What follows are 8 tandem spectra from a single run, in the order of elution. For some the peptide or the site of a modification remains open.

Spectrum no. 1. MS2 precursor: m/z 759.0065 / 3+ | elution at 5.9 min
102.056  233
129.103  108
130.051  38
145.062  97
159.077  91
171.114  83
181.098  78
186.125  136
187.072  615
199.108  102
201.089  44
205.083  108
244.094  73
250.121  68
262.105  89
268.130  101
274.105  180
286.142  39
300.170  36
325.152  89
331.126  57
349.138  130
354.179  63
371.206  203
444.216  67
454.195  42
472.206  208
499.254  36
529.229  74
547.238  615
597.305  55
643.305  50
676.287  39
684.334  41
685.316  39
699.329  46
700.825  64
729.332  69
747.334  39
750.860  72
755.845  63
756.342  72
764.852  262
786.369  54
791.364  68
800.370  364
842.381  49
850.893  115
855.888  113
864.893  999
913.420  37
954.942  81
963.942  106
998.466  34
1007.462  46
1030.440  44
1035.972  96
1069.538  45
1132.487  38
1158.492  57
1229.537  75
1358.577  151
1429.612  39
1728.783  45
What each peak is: y2 (205.083); y3 (262.105); y4 (349.138); y6 (547.238); y7 (676.287); b2 (186.125); b3 (300.170); b4 (371.206); b6 (597.305); b7 (684.334); b11 (1069.538); b13++ (643.305); b14++ (700.825); b15++ (729.332); b16++ (764.852); b17++ (800.370); b18 (1728.783); b18++ (864.893); b19++ (913.420); b20++ (963.942); b21++ (1007.462); b22++ (1035.972); y2-H2O (187.072); y3-H2O (244.094); y4-H2O (331.126); y6-H2O (529.229); b4-NH3 (354.179); b16-H2O++ (755.845); b16-NH3++ (756.342); b17-H2O++ (791.364); b18-H2O++ (855.888); b20-H2O++ (954.942); b21-H2O++ (998.466); int(SG) (145.062); int(PT-CO) (171.114); int(PT-H2O) (181.098); int(PT) (199.108); int(AE) (201.089); int(PTS-H2O) (268.130); int(ESG) (274.105); int(PTS) (286.142); int(PTSGE) (472.206); int(PESGK) (499.254); E immonium (102.056)
First choice: GKNAPESGKAETDDGAAEPTSGEG
Confidence in the match: very strong, 99%
Modified residues: none | Monoisotopic mass: 2273.9884 Da | Cleavages seen: 16 of 23 | Protein's organism: Acididesulfobacillus acetoxydans | Observed mass: 2273.998 Da

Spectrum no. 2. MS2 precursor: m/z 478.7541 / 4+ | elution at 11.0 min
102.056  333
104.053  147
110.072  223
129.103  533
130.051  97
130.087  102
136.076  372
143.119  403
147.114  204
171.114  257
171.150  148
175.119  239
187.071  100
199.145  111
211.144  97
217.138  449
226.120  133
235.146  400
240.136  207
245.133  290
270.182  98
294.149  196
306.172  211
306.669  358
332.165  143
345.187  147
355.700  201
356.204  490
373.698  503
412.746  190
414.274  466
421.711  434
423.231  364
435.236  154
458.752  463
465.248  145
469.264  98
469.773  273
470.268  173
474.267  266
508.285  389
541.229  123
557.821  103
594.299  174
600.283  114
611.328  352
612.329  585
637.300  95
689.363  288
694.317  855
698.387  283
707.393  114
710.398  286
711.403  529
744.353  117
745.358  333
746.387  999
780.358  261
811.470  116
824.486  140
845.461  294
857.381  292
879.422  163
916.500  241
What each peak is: y1 (147.114); y6 (689.363); y6++ (345.187); y7 (746.387); y7++ (373.698); y8 (845.461); y8++ (423.231); y9 (916.500); y9++ (458.752); y9+++ (306.172); y10++ (508.285); y11++ (557.821); y1-H2O (129.103); y1-NH3 (130.087); b2-H2O (240.136); b4-H2O (465.248); b5-H2O (594.299); b7-H2O (780.358); b8-H2O (879.422); a1 (102.056); int(VVA) (270.182); int(PQEGE) (541.229); M immonium (104.053)
First choice: EKPQEGEVVAVGPGKMEK
Confidence in the match: strong, 90%
Modified residues: none | Monoisotopic mass: 1910.9772 Da | Cleavages seen: 7 of 17 | Protein's organism: Acididesulfobacillus acetoxydans | Observed mass: 1910.987 Da

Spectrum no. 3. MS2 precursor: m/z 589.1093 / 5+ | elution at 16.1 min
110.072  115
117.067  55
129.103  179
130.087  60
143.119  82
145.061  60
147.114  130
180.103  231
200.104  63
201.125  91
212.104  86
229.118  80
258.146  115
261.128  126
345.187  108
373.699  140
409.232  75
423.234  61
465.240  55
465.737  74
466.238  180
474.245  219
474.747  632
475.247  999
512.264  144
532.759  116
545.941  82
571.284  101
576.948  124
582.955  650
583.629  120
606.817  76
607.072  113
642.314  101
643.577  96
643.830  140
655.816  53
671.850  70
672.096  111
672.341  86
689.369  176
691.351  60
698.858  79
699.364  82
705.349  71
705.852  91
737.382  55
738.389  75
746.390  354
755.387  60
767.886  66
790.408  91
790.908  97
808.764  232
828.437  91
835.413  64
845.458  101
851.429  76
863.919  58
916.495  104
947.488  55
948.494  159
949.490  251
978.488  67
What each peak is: y1 (147.114); y6 (689.369); y6++ (345.187); y7 (746.390); y7++ (373.699); y8 (845.458); y8++ (423.234); y9 (916.495); y23+++ (808.764); b2 (145.061); b3 (258.146); y1-H2O (129.103); y1-NH3 (130.087); y6-NH3 (672.341); y8-NH3 (828.437); y18-H2O++ (947.488); b11-H2O++ (571.284); a2 (117.067); int(GPG) (212.104); int(PDTAKE) (642.314)
First choice: SGIIM(+15.99)PDTAKEKPQEGEVVAVGPGKMEK
Confidence in the match: strong, 90%
Modified residues: oxidation on M5 | Monoisotopic mass: 2940.4936 Da | Cleavages seen: 8 of 27 | Protein's organism: Acididesulfobacillus acetoxydans | Observed mass: 2940.510 Da

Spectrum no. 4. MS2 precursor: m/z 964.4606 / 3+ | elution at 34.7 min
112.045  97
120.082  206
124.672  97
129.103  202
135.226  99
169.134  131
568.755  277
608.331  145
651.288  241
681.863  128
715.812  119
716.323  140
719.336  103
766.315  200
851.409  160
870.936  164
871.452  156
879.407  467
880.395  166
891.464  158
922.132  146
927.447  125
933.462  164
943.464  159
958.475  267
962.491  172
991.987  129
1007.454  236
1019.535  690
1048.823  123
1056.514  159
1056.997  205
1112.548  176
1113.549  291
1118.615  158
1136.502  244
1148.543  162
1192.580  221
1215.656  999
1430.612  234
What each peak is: y8 (891.464); y10 (1019.535); y11 (1118.615); y12 (1215.656); y12++ (608.331); b6 (651.288); b7 (766.315); b8 (879.407); b9 (1007.454); b10 (1136.502); b10++ (568.755); b12 (1430.612); b12++ (715.812); a8 (851.409); F immonium (120.082)
First choice: HADNNVDIQEFM(+15.99)VM(+15.99)PVGAANFAEALR
Confidence in the match: strong, 90%
Modified residues: oxidation on M12 and oxidation on M14 | Monoisotopic mass: 2890.3378 Da | Cleavages seen: 10 of 25 | Protein's organism: Acididesulfobacillus acetoxydans | Observed mass: 2890.360 Da

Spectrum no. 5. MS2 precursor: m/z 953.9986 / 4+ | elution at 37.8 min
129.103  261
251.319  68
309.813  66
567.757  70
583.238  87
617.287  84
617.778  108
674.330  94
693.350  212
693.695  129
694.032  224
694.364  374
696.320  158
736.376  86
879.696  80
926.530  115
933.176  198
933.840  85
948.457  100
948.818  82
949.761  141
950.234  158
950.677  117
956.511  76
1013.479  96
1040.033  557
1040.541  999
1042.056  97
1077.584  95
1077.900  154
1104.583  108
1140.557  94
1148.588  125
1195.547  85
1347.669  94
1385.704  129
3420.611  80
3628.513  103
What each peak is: y12 (1385.704); y12++ (693.350); y19++ (1040.033); y19+++ (693.695); y20+++ (736.376); y29+++ (1077.584); b5 (583.238); b6 (696.320); b10++ (567.757); b11++ (617.287); b17-NH3++ (956.511); b21-NH3++ (1148.588); y19+++ isotope (694.032); y19+++ 2nd isotope (694.364); y19++ isotope (1040.541)
First choice: EMNHALPEDPVLFLKPPSALLDPEAEIERPAMSR
Confidence in the match: weak, 60%
Competing matches: other, weak, 40%
Observed mass: 3811.965 Da

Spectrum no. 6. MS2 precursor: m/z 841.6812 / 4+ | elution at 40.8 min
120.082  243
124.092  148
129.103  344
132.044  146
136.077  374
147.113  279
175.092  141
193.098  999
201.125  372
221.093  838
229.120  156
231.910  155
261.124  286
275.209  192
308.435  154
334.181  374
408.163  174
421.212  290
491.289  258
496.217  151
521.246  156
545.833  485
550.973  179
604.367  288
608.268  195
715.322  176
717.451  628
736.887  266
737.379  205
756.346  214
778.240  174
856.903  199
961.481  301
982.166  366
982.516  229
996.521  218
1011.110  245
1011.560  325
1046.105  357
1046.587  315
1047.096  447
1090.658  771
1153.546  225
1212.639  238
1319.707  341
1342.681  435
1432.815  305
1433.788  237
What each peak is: y1 (147.113); y2 (275.209); y4 (491.289); y5 (604.367); y6 (717.451); y9 (1090.658); y9++ (545.833); y11 (1319.707); y12 (1432.815); b2 (221.093); b3 (334.181); b4 (421.212); y1-H2O (129.103); a2 (193.098); int(IS) (201.125); int(PY) (261.124); Y immonium (136.077)
First choice: GYISPYMITDTDKM(+15.99)EAVLNDPYILITDKK
Confidence in the match: weak, 45%
Competing matches: GYISPYM(+15.99)ITDTDKMEAVLNDPYILITDKK, weak, 45%
Positional isomers that this scan does not fully resolve.
Protein's organism: Acididesulfobacillus acetoxydans | Observed mass: 3362.696 Da

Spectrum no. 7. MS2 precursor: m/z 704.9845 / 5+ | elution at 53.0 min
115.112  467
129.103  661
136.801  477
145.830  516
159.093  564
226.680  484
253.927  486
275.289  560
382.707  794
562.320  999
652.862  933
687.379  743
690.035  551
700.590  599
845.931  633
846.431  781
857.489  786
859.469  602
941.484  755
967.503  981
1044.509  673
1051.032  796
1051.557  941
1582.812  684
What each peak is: y8 (967.503); y14++ (845.931); y18++ (1051.032); b6++ (382.707); b9++ (562.320); b15++ (859.469); b11-NH3++ (652.862); y14++ isotope (846.431)
First choice: RDLLEHVIFPTVPAELLDEHTKYFINPTGR
Confidence in the match: weak, 60%
Competing matches: other, weak, 40%
Observed mass: 3519.886 Da

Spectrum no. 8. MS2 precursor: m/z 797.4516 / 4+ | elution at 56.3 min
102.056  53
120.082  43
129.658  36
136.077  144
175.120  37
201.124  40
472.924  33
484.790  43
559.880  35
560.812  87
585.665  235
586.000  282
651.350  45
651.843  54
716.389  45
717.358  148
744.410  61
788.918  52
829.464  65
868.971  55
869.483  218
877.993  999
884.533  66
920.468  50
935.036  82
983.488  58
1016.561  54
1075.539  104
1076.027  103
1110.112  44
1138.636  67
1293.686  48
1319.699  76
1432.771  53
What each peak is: y1 (175.120); y13++ (744.410); y15++ (829.464); y16++ (877.993); y16+++ (585.665); y20++ (1110.112); b8 (869.483); b12 (1319.699); b13 (1432.771); y16-H2O++ (868.971); y24-NH3++ (1293.686); b11-H2O (1138.636); b12-H2O++ (651.350); b12-NH3++ (651.843); int(VT) (201.124); E immonium (102.056); Y immonium (136.077); y16+++ isotope (586.000)
First choice: VRLTNGVEVTSYIPGIGHNLQEHSVVLVR
Confidence in the match: strong, 90%
Modified residues: none | Monoisotopic mass: 3185.7309 Da | Cleavages seen: 7 of 28 | Protein's organism: Acididesulfobacillus acetoxydans | Observed mass: 3185.777 Da

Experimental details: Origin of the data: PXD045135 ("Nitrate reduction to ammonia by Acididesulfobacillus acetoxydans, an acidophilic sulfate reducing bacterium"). Species of origin: Acididesulfobacillus acetoxydans. Conditions of this sample: strain: DSM 29876; material: cells; medium: anoxic basal medium with glycerol and yeast extract; time: mid-exponential phase; treatment: nitrate as electron acceptor (20 mM nitrate). The protein sample was treated with trypsin for digestion. Fragmentation by HCD; spectra measured on Orbitrap Exploris 480.